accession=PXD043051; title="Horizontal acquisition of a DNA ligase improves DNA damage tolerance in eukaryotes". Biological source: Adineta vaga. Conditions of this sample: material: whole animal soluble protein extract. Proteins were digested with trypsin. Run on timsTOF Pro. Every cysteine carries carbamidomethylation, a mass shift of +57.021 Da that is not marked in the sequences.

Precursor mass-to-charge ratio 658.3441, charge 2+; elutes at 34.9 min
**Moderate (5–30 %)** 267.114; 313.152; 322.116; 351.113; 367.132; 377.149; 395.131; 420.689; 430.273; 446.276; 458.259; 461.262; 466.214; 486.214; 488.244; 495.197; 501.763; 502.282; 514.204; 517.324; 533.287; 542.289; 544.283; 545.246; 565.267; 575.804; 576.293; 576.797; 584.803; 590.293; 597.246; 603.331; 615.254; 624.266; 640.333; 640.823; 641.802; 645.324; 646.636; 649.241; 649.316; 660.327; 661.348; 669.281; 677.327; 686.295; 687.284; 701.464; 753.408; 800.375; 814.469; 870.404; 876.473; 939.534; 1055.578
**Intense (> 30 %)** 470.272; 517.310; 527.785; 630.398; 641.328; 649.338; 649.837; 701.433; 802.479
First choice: FNDHTALATGIR
Match confidence: secure, 99%
PTMs: none
Precursor error: +4.3 ppm
Explained intensity: 56%
Termini: one end was not made by the enzyme
Residues the ladder does not order: T9-R12
Interpreted peaks:
377.15 b3+
446.28 y4+
461.26 y9-H2O++
470.27 y9++
514.20 b4+
517.31 y5+
527.79 y10++
575.80 y11-H2O++
576.29 y11-NH3++
584.80 y11++
597.25 b5-H2O+
615.25 b5+
630.40 y6+
649.34 precursor-H2O++
649.84 precursor-NH3++
686.30 b6+
701.43 y7+
802.48 y8+
870.40 b8+
939.53 y9+